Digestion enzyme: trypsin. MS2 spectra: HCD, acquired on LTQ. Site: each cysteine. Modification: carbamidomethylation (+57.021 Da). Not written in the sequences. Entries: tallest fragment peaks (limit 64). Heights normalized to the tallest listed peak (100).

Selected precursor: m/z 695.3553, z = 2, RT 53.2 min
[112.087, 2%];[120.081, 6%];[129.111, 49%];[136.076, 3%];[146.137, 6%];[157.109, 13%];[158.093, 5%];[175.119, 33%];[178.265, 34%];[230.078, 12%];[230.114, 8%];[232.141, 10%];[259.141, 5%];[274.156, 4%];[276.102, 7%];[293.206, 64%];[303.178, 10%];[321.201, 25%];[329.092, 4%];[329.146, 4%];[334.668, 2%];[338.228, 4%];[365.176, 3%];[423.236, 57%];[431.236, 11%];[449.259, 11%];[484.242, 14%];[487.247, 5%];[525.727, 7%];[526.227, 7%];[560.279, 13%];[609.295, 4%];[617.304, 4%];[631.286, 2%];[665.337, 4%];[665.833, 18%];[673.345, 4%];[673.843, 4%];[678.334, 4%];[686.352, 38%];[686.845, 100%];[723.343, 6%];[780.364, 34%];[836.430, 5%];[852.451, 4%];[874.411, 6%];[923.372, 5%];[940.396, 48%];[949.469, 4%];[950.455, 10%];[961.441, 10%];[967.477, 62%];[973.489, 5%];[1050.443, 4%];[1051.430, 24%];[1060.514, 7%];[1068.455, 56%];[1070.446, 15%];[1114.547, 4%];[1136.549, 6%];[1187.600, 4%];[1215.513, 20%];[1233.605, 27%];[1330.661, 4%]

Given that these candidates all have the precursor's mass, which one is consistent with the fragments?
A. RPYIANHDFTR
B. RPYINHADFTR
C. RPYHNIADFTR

Choice C (RPYHNIADFTR). b and y ions with a match: 11 for A, 12 for B and 14 for C.

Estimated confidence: 0.99
Annotated peaks: 686.845 precursor-NH3++, 967.477 b8, 423.236 y3, 686.352 precursor-H2O++, 175.119 y1, 1233.605 y10, 484.242 b8++, 157.109 y1-H2O, 950.455 b8-NH3, 120.081 Imm-F, 1136.549 y9, 259.141 y2-NH3, 158.093 y1-NH3, 487.247 y8++, 973.489 y8, 836.430 y7, 852.451 b7, 617.304 y10++, 1114.547 b9, 949.469 b8-H2O, 609.295 y5, 136.076 Imm-Y, 334.668 b5++, 112.087 Imm-R-NH3